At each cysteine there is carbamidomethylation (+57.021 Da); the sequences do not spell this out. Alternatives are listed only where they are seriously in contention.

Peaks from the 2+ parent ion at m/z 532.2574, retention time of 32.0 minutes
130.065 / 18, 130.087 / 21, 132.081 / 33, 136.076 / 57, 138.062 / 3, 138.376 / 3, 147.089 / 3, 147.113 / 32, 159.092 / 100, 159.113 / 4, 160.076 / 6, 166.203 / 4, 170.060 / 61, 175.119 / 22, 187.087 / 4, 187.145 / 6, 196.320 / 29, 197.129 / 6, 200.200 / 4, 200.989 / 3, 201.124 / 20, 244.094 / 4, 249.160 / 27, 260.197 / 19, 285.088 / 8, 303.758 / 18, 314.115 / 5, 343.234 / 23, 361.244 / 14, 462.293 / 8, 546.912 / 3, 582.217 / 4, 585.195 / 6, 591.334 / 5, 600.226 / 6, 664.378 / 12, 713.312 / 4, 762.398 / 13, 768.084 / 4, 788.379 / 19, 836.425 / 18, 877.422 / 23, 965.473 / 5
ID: WDGNETTIK (prob. 99%)
Monoisotopic mass: 1062.4982 Da | Intensity explained: 38% | Protein match: Peripheral myelin protein 2 (PMP2, F7BLJ9) | Position in protein: 98-106 | Protein's organism: Equus caballus | Precursor neutral mass: 1062.500 Da | Stretches of unproven order: G3-N4
Annotated peaks:
130.065 / 18 none, 130.087 / 21 y1-NH3, 132.081 / 33 none, 136.076 / 57 none, 138.062 / 3 none, 138.376 / 3 none, 147.089 / 3 none, 147.113 / 32 y1, 159.092 / 100 imm W, 159.113 / 4 none, 160.076 / 6 none, 166.203 / 4 none, 170.060 / 61 none, 175.119 / 22 none, 187.087 / 4 none, 187.145 / 6 none, 196.320 / 29 none, 197.129 / 6 none, 200.200 / 4 none, 200.989 / 3 none, 201.124 / 20 none, 244.094 / 4 none, 249.160 / 27 none, 260.197 / 19 y2, 285.088 / 8 none, 303.758 / 18 none, 314.115 / 5 none, 343.234 / 23 y3-H2O, 361.244 / 14 y3, 462.293 / 8 y4, 546.912 / 3 none, 582.217 / 4 none, 585.195 / 6 b5-NH3, 591.334 / 5 y5, 600.226 / 6 none, 664.378 / 12 none, 713.312 / 4 none, 762.398 / 13 y7, 768.084 / 4 none, 788.379 / 19 none, 836.425 / 18 none, 877.422 / 23 y8, 965.473 / 5 none

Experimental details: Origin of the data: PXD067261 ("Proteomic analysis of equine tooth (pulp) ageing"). Species sampled: Equus caballus. Recorded for this sample: material: dental pulp of cheek tooth; extract: guanidine hydrochloride extract. The protein sample was treated with trypsin for digestion. Instrument: Q Exactive HF.